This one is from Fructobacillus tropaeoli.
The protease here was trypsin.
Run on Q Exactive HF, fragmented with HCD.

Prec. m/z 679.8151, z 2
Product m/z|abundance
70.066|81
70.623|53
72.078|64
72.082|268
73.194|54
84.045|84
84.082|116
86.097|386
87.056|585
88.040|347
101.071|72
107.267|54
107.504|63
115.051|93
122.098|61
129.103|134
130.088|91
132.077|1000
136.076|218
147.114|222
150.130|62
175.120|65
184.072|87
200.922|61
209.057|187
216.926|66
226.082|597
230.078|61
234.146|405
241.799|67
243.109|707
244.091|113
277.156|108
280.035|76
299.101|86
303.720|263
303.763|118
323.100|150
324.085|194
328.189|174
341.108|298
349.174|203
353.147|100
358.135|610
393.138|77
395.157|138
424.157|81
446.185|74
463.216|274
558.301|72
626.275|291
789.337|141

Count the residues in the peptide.
A total of 11 residues.

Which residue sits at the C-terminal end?
K = lysine.

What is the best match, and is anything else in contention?
NQDVLYYNDSK 99%

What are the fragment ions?
m/z 72.08: imm. V
m/z 84.05: imm. Q-NH3
m/z 84.08: imm. K-NH3
m/z 86.10: imm. L/I
m/z 87.06: a1
m/z 88.04: imm. D
m/z 101.07: imm. Q
m/z 129.10: y1-H2O
m/z 130.09: y1-NH3
m/z 136.08: imm. Y
m/z 147.11: y1
m/z 226.08: b2-NH3
m/z 230.08: ND internal
m/z 234.15: y2
m/z 243.11: b2
m/z 244.09: QD internal
m/z 277.16: LY internal
m/z 328.19: DVL internal
m/z 341.11: b3-NH3
m/z 349.17: y3
m/z 358.14: b3
m/z 393.14: YND internal
m/z 446.19: y4-NH3
m/z 463.22: y4
m/z 626.28: y5
m/z 789.34: y6

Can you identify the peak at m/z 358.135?
The ion observed at m/z 358.135 is b3. It represents the first 3 residues (NQD), charge 1+.

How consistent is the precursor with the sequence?
The error is +0.5 ppm, given a calculated m/z of 679.8148.

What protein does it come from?
UDP-N-acetylmuramoylalanine--D-glutamate ligase (murD, A0A3F3HC32), residues 320 to 330.

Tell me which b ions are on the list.
b2 and b3.